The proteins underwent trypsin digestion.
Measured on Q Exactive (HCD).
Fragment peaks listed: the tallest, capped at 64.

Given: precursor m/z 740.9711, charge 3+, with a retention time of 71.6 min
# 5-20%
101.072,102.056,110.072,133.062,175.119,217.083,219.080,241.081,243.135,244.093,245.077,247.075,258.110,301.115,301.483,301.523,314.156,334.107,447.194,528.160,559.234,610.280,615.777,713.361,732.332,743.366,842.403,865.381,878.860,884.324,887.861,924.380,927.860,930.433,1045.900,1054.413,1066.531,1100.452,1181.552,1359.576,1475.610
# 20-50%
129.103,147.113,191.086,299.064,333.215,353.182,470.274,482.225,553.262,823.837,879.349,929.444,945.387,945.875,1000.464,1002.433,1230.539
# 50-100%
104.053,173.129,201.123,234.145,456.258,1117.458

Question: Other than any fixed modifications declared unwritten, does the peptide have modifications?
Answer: Yes (carbamidomethylation on C12).

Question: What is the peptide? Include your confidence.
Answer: LSMDQGDDEIDC[Carbamidomethyl]ENEHVSK (very high)

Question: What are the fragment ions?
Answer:
y9	1117.458
immonium M	104.053
y2	234.145
b2	201.123
a2	173.129
y14^2	823.837
y8	1002.433
y15-NH3^2	879.349
y16^2	945.387
y4	470.274
y10	1230.539
y3	333.215
y1-H2O	129.103
int(SM-CO)	191.086
y1	147.113
y6	713.361
int(SM)	219.080
int(DQ)	244.093
immonium E	102.056
y9^2	559.234
immonium Q	101.072
y10^2	615.777
int(EI)	243.135
y7	842.403
y15^2	887.861
int(SMD)	334.107
y15-H2O^2	878.860
b4	447.194
y18^2	1054.413
int(MD)	247.075
y11	1359.576
immonium H	110.072
y18-NH3^2	1045.900
int(DQG)	301.115
int(DE)	245.077
int(DE-CO)	217.083
b3-H2O	314.156

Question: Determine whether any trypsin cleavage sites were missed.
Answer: None present.